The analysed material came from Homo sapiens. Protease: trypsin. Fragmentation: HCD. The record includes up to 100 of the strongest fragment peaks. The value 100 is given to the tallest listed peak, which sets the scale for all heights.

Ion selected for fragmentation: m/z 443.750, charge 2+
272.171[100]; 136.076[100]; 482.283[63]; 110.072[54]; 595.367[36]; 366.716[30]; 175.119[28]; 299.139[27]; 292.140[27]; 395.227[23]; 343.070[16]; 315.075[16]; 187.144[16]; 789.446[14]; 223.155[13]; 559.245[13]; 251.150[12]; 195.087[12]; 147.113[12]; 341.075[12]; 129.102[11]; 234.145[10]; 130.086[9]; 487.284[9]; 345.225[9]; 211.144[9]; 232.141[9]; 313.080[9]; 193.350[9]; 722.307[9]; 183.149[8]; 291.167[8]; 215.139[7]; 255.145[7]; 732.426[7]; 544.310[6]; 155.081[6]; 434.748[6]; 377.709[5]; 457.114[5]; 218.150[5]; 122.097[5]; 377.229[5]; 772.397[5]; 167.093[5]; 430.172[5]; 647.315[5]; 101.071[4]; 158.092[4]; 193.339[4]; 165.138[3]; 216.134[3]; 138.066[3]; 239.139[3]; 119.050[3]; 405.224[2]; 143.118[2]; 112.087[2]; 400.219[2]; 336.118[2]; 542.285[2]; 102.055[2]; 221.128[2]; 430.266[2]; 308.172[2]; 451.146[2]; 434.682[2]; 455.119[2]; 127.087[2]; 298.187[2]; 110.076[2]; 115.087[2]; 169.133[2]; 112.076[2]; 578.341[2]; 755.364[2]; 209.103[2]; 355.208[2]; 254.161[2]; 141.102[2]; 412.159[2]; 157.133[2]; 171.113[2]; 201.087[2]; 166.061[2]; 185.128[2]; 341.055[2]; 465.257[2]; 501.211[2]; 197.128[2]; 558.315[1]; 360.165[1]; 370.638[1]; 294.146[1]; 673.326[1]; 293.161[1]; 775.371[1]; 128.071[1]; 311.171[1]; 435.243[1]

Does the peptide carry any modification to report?
No, nothing to report.

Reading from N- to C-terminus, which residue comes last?
Arginine [R].

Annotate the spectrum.
| m/z | ion |
|---|---|
| 110.072 | immonium H |
| 112.087 | immonium R-NH3 |
| 127.087 | a_2 |
| 155.081 | b_2 |
| 158.092 | y_1-NH3 |
| 175.119 | y_1 |
| 232.141 | y_2 |
| 292.140 | b_3 |
| 298.187 | y_5^2+ |
| 308.172 | internal-GHI |
| 345.225 | y_3 |
| 366.716 | y_6^2+ |
| 377.229 | a_4 |
| 395.227 | y_7^2+ |
| 405.224 | b_4 |
| 434.748 | p-H2O^2+ |
| 435.243 | p-NH3^2+ |
| 465.257 | y_4-NH3 |
| 482.283 | y_4 |
| 542.285 | b_5 |
| 578.341 | y_5-NH3 |
| 595.367 | y_5 |
| 732.426 | y_6 |
| 789.446 | y_7 |

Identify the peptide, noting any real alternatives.
PGHIHIGR
Estimated confidence: 0.90
Lower-ranked matches: none close

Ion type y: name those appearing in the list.
y1, y2, y3, y4, y5, y6 and y7.

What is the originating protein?
Phosphatidylinositol-glycan-specific phospholipase D (GPLD1, P80108), residues 408 to 415.